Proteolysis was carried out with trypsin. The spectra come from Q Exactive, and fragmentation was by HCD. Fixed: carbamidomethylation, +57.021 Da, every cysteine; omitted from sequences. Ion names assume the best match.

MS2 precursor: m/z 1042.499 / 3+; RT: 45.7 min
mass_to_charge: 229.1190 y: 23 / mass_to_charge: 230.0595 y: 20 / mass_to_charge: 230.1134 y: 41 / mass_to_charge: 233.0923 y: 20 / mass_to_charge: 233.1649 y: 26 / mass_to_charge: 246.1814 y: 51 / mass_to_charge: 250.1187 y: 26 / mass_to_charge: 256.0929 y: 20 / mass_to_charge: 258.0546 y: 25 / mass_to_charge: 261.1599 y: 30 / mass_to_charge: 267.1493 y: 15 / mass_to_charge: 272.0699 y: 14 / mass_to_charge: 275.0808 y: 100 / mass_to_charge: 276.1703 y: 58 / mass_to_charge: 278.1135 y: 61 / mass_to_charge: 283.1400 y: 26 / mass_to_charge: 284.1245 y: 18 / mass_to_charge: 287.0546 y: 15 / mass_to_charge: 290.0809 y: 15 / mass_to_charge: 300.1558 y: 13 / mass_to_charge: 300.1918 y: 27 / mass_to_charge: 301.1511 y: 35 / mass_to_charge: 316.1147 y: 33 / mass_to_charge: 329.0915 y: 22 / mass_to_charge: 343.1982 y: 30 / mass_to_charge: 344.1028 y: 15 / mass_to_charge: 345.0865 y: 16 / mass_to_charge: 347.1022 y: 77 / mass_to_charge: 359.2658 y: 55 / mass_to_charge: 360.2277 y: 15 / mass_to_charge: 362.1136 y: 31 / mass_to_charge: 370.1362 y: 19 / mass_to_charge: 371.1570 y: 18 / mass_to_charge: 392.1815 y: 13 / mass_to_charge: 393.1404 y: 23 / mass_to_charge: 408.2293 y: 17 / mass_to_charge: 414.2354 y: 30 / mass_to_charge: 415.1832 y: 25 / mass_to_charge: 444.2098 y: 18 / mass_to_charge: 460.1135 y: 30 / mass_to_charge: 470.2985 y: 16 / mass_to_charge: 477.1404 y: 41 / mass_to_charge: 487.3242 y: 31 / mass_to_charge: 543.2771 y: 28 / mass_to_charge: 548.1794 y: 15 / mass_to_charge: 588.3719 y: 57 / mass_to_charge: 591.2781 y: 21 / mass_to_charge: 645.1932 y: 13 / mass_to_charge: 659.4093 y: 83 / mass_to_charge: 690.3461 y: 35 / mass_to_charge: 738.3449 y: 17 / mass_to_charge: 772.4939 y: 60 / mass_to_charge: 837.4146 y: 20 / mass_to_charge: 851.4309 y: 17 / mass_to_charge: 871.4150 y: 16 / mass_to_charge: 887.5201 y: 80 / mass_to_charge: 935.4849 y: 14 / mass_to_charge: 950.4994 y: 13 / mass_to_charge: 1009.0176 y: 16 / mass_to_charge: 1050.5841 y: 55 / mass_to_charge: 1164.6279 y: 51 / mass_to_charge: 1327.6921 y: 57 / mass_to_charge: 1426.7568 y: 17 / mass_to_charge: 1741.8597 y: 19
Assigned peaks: 246.1814 y2 | 359.2658 y3 | 487.3242 y4 | 588.3719 y5 | 659.4093 y6 | 772.4939 y7 | 887.5201 y8 | 1050.5841 y9 | 1164.6279 y10 | 1327.6921 y11 | 1426.7568 y12 | 1741.8597 y15 | 935.4849 y16^2 | 1009.0176 y17^2 | 347.1022 b3 | 548.1794 b5 | 470.2985 y4-NH3 | 329.0915 b3-H2O | 645.1932 b6-H2O | 229.1190 internal EV | 230.1134 internal TQ | 233.1649 internal LF-CO | 250.1187 internal YN-CO | 261.1599 internal LF | 272.0699 internal EC-H2O | 275.0808 internal CN | 276.1703 internal FK | 278.1135 internal YN | 283.1400 internal ATQ-H2O | 290.0809 internal EC | 300.1558 internal DIA | 300.1918 internal SVL | 301.1511 internal ATQ | 316.1147 internal GEE | 343.1982 internal TQL | 344.1028 internal CNS-H2O | 360.2277 internal VLF | 362.1136 internal CNS | 392.1815 internal EVY | 393.1404 internal NYD | 408.2293 internal LFF | 414.2354 internal IATQ | 415.1832 internal GEEV | 444.2098 internal KGEE | 477.1404 internal CNSD
Best hit: GECNSDSVLFFKGEEVYNYDIATQLVK (prob. 99%)
Calculated mass: 3124.4699 Da | Intensity explained: 81% | Bond coverage: 16 of 26 | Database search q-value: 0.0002 | Neutral mass: 3124.475 Da | Order not fixed by the main ion series: G1-C3, N4-S5, D6-F10, G13-E15, V26-K27